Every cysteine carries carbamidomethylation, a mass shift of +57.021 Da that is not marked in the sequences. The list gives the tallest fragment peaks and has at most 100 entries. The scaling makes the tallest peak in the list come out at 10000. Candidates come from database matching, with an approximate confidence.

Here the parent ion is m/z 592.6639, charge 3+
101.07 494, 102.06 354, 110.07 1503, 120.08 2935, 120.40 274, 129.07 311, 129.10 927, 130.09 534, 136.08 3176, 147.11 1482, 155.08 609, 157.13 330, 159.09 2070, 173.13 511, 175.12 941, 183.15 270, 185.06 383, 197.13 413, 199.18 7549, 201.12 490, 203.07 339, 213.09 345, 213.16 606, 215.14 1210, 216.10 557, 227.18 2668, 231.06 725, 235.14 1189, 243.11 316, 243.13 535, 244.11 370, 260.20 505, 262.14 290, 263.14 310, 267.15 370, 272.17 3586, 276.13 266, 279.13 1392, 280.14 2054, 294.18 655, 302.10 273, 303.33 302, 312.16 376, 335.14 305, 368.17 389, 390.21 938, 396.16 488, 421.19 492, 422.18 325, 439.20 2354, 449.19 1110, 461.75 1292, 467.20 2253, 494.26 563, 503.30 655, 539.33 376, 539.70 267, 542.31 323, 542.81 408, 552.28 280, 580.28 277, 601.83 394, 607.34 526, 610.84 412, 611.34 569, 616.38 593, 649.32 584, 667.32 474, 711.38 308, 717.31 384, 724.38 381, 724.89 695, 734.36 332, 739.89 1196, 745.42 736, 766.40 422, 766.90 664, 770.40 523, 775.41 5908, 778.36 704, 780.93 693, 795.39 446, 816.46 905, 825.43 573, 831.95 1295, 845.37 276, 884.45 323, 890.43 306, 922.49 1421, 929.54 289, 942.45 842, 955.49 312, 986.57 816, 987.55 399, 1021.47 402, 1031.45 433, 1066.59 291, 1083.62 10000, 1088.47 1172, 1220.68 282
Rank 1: LLAGNSHPGLAELISQR (firm)
Elemental formula: C77H130N24O24
Calculated monoisotopic mass: 1774.9690 Da
Intensity explained: 48%
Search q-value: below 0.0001
Order not fixed by the main ion series: N5-S6, S15-Q16
Ion assignments: 1083.62 is y10 | 199.18 is a2 | 775.41 is y15²⁺ | 227.18 is b2 | 110.07 is imm H | 831.95 is y16²⁺ | 215.14 is internal EL-CO | 739.89 is y14²⁺ | 175.12 is y1 | 390.21 is y3 | 816.46 is y7 | 986.57 is y9 | 745.42 is y6 | 766.90 is y15-NH3²⁺ | 503.30 is y4 | 155.08 is internal PG | 616.38 is y5 | 611.34 is y11²⁺ iso1 | 216.10 is internal SQ | 243.13 is internal EL | 173.13 is internal IS-CO | 101.07 is imm Q | 201.12 is internal IS | 396.16 is internal GNSH | 766.40 is y15-H2O²⁺ | 610.84 is y11²⁺ | 542.81 is y10²⁺ iso1 | 601.83 is y11-H2O²⁺ | 102.06 is imm E | 542.31 is y10²⁺ | 243.11 is internal AGN | 129.07 is internal AG | 711.38 is y13²⁺ | 1066.59 is y10-NH3 | 929.54 is y8 | 1220.68 is y11

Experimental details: The sample was digested using trypsin. The method of fragmentation was HCD.